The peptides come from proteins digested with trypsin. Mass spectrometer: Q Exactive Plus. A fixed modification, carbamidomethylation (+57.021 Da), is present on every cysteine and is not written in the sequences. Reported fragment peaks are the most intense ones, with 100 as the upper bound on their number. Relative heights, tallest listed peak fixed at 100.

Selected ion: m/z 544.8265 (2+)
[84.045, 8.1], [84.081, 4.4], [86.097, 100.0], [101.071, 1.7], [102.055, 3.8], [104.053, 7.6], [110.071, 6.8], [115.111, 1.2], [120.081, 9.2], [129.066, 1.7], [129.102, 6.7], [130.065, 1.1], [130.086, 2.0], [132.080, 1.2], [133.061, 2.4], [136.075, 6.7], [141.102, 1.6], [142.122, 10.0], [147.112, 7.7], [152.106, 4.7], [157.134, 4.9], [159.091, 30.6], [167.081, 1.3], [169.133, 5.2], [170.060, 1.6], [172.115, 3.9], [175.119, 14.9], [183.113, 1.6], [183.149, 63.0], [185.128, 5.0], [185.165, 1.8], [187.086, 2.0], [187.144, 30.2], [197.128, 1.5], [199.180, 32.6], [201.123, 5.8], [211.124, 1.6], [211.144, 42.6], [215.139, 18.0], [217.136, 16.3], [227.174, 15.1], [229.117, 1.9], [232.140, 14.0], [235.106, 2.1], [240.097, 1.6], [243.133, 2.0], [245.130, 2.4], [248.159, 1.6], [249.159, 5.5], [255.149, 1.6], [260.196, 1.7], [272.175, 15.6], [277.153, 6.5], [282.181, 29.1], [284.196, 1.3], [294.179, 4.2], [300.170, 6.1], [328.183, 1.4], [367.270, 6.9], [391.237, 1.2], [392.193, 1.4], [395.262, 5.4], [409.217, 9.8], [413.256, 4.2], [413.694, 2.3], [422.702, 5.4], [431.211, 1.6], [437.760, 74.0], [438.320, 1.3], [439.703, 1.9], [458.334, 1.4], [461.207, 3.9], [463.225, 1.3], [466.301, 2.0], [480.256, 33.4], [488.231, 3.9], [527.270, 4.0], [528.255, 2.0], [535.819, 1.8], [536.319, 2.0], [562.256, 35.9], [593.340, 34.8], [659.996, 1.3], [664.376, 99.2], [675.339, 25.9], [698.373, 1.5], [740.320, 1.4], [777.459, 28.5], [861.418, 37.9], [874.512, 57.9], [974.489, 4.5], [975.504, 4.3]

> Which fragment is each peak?
y(1) (175.119), y(3) (409.217), y(4) (480.256), y(5) (593.340), y(6) (664.376), y(7) (777.459), y(8) (874.512), y(8)^2 (437.760), b(2) (215.139), y(3)-17 (392.193), y(4)-17 (463.225), b(2)-18 (197.128), b(3)-18 (294.179), a(2) (187.144), a(3) (284.196), precursor-18^2 (535.819), int. LA-28 (157.134), int. PL-28 (183.149), int. LA (185.128), int. PL (211.144), int. AY (235.106), int. PLA (282.181), int. PLAI (395.262), int. PLAIA (466.301), Imm-L/I (86.097), Imm-Y (136.075), precursor-18^2 M+1 (536.319)

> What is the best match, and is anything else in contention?
LTPLAIAYAR 99%